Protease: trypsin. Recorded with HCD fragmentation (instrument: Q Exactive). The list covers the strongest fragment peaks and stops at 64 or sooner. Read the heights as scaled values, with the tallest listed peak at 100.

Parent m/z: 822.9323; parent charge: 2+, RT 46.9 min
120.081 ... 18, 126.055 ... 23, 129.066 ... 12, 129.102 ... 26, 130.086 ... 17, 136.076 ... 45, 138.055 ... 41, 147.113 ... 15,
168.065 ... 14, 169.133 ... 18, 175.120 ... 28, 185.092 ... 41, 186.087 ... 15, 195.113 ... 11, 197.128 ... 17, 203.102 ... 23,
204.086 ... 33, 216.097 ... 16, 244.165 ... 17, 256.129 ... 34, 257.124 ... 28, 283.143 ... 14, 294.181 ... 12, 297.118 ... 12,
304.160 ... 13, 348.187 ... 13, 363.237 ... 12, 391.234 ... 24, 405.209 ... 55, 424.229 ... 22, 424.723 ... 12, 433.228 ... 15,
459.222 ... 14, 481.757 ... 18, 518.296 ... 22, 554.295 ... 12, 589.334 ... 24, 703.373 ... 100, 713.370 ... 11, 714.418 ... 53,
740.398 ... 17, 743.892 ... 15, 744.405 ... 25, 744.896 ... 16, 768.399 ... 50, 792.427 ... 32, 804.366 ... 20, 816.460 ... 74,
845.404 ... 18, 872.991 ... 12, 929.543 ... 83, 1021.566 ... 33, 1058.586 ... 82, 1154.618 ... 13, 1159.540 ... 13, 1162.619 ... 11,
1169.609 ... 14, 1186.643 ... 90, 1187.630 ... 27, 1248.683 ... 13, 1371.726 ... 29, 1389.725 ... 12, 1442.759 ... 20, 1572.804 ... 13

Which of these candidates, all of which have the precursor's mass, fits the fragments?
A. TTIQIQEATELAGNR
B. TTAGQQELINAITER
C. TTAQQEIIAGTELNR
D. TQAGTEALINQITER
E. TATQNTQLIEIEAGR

Answer: B
Count the b and y ions that match: 3 for A, 14 for B, 4 for C, 6 for D and 2 for E.

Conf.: 0.99
Assignments: internal-AG 129.066; y1 175.120; b2-H2O 185.092; internal-GQ 186.087; b2 203.102; b3-H2O 256.129; internal-QQ 257.124; y2 304.160; y3 405.209; b5 459.222; y4 518.296; y5 589.334; y6 703.373; y13-NH3^2+ 713.370; y7 816.460; y8 929.543; y9 1058.586; y10-NH3 1169.609; y10 1186.643; y12 1371.726; y13 1442.759